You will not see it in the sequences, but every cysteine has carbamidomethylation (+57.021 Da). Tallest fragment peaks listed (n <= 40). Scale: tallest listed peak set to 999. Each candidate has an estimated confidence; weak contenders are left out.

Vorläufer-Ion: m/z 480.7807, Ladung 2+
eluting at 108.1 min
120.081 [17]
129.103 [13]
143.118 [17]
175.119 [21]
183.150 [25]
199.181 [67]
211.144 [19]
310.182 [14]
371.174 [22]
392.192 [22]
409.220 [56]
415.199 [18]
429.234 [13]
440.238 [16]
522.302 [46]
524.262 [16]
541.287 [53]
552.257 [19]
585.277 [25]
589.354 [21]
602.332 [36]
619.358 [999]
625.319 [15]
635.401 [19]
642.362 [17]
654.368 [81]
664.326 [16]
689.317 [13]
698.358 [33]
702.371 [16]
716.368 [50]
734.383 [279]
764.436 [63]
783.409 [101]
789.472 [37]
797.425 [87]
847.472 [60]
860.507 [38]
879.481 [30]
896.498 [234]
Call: IIDPIFSR, firm
Mods: none
Monoisotopic mass: 959.5440 Da
Cleavages seen: 6 of 7
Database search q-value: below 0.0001
From protein: Putative replication factor C subunit 2 (BN1205_060100, B9PVV7)
Protein positions: 182-189
Protein's organism: Toxoplasma gondii
Residues the ladder does not order: F6-S7
Peak annotations: 120.08 [imm(F)] | 175.12 [y1] | 183.15 [internal PI-CO] | 199.18 [a2] | 211.14 [internal PI] | 310.18 [y5^2+] | 392.19 [y3-NH3] | 409.22 [y3] | 522.30 [y4] | 602.33 [y5-NH3] | 619.36 [y5] | 716.37 [y6-H2O] | 734.38 [y6] | 847.47 [y7]

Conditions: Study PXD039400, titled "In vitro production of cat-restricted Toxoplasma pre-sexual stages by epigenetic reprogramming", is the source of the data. The study covers Homo sapiens and Toxoplasma gondii RH. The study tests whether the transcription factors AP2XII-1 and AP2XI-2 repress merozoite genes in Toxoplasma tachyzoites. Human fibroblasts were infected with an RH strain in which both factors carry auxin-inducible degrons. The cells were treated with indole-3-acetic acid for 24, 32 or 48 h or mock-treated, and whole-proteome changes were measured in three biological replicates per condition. Sample conditions: strain: RH AP2XII-1 mAID / AP2XI-2 mAID; material: infected human foreskin fibroblast cells; genotype: AP2XII-1 and AP2XI-2 conditional double knockdown (auxin-inducible degron); treatment: indole-3-acetic acid (AP2 depletion); time: 48 h; medium: DMEM with 10% fetal bovine serum. The digestion used trypsin. Note that the instrument was Q Exactive HF.